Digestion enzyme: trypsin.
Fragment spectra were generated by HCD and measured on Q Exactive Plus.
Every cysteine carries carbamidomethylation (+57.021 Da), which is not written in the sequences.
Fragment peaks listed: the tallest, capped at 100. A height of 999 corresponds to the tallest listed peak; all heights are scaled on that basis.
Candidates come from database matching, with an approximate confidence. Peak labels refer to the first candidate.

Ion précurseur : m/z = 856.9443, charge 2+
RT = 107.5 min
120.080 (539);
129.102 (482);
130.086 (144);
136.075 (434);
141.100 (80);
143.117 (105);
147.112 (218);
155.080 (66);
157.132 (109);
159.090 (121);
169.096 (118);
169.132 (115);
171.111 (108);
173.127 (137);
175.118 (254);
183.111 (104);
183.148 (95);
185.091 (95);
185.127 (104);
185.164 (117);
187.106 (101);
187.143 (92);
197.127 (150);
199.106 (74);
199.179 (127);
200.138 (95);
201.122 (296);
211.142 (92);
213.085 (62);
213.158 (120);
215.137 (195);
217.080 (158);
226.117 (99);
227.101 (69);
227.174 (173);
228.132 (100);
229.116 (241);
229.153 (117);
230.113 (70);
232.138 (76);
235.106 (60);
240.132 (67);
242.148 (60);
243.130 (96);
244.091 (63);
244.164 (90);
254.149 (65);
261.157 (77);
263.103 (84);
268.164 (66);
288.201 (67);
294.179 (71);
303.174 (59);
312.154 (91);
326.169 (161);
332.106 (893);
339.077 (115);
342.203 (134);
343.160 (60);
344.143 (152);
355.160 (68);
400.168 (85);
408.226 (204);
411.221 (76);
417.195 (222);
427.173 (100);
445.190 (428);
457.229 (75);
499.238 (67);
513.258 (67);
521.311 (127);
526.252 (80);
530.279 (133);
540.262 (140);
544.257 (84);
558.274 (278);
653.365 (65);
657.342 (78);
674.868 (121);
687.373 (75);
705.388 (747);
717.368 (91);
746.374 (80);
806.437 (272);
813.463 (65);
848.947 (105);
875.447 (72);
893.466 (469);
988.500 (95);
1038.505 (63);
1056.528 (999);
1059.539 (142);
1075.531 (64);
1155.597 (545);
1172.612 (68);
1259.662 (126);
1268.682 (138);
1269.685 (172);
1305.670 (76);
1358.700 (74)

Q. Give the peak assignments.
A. 120.080 imm. F; 129.102 y1-18; 130.086 y1-17; 136.075 imm. Y; 143.117 int. LG-28; 147.112 y1; 171.111 int. LG; 173.127 int. SL-28; 183.111 int. SL-18; 185.091 int. PS; 185.164 int. LV-28; 199.106 int. TP; 199.179 int. LL-28; 201.122 int. SL; 213.158 int. LV; 217.080 b2; 227.174 int. LL; 228.132 int. LGG; 229.116 int. N[Deamidated]L; 294.179 y2; 332.106 b3; 342.203 int. N[Deamidated]LL; 344.143 int. DN[Deamidated]L; 408.226 y4; 417.195 a4; 445.190 b4; 457.229 int. DN[Deamidated]LL; 521.311 y5; 530.279 a5; 540.262 b5-18; 558.274 b5; 657.342 b6; 687.373 y7-18; 705.388 y7; 806.437 y8; 893.466 y9; 1056.528 y10; 1155.597 y11; 1268.682 y12; 1269.685 y12 isotope

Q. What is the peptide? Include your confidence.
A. TDN[Deamidated]LLVYSTPSLGGFK [0.99]

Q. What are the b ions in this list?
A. b2, b3, b4, b5 and b6.

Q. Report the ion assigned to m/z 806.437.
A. The ion y8 accounts for m/z 806.437: the last 8 residues (TPSLGGFK), charge 1+.

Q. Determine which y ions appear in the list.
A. y1, y2, y4, y5, y7, y8, y9, y10, y11 and y12.